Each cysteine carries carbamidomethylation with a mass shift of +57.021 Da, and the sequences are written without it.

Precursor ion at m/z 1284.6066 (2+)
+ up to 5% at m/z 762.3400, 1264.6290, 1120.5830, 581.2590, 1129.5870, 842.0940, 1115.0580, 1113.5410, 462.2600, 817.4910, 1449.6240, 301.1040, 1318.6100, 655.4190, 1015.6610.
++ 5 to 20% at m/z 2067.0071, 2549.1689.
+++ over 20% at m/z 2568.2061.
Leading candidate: DEVGTPYPCESTITSDQLILDSK
Confidence: 0.60
Annotation:
462.2600 → y4
2067.0071 → y18
762.3400 → b7
1449.6240 → b13
581.2590 → b6-H2O
2568.2061 → precursor

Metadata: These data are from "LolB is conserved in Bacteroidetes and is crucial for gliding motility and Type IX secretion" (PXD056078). Organism of origin: Flavobacterium johnsoniae. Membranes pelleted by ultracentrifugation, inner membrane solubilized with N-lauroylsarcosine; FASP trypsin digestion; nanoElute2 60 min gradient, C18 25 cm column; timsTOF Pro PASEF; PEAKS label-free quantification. The proteins underwent trypsin digestion. MS used: timsTOF Pro.